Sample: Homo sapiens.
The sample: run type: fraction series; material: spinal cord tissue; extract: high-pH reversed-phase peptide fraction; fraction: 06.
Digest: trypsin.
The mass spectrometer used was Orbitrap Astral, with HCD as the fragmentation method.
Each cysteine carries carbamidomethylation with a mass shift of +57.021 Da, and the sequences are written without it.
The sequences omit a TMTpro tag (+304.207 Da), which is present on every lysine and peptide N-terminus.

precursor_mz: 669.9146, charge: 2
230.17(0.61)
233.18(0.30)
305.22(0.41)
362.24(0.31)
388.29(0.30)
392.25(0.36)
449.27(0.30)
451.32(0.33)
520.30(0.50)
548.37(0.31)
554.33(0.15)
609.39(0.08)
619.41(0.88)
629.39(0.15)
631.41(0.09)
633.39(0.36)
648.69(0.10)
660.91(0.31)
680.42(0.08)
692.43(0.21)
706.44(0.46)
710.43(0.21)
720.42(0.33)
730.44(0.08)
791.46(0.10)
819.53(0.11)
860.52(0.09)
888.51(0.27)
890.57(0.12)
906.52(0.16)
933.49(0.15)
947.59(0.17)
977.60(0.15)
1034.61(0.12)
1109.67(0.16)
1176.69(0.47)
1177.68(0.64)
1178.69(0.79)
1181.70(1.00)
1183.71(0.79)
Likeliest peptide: SGALSPAK (prob. 0.99)
Modifications: only the fixed ones; Monoisotopic mass: 1337.8164 Da; Share of listed intensity explained: 41%; Bonds covered: 6 of 7; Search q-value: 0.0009; Taxon: Homo sapiens; Measured neutral mass: 1337.815 Da; Termini: one end was not made by the enzyme
Ions assigned: y3 at 619.41 | b3 at 520.30 | y4 at 706.44 | tag ion at 305.22 | b1 at 392.25 | b4 at 633.39 | y1 at 451.32 | b5 at 720.42 | parent-H2O++ at 660.91 | b2 at 449.27 | b7 at 888.51 | a5 at 692.43 | y7 at 947.59 | y6 at 890.57 | y5 at 819.53 | a7 at 860.52